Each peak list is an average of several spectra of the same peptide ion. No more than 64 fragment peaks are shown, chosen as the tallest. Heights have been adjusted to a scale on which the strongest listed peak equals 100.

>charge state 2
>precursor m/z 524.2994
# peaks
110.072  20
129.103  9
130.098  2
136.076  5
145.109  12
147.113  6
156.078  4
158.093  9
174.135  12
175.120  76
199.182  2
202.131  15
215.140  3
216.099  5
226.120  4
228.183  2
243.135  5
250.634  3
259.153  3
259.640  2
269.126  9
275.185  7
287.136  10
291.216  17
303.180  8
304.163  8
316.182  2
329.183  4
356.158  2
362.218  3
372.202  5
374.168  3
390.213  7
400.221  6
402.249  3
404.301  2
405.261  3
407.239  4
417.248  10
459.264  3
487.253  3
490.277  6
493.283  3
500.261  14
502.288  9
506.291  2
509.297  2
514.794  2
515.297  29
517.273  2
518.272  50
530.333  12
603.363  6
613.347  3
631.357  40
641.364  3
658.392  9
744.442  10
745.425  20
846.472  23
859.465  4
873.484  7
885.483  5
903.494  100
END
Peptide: [+144.1021]-GTSQIIER
ID confidence: high
Modifications: an iTRAQ 4-plex tag on the N-terminus; Chemical formula: C41[13C]3H78N13[15N]O15; Theoretical neutral mass: 1046.5842 Da; Share of listed intensity explained: 64%; Bonds covered: 7 of 7; Residues the ladder does not order: none
Assignments: 145.109 cleaved tag, 158.093 y1-NH3, 174.135 a1, 175.120 y1, 202.131 b1, 215.140 int IE-CO, 216.099 int SQ, 243.135 int IE, 275.185 a2, 287.136 y2-NH3, 303.180 b2, 304.163 y2, 329.183 int SQI, 362.218 a3, 372.202 b3-H2O, 390.213 b3, 400.221 y3-NH3, 417.248 y3, 490.277 a4, 500.261 b4-H2O, 515.297 p-H2O^2, 518.272 b4, 530.333 y4, 603.363 a5, 613.347 b5-H2O, 631.357 b5, 641.364 y5-NH3, 658.392 y5, 744.442 b6, 745.425 y6, 846.472 y7, 873.484 b7

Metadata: Organism: Plasmodium falciparum. Dissociation method: HCD.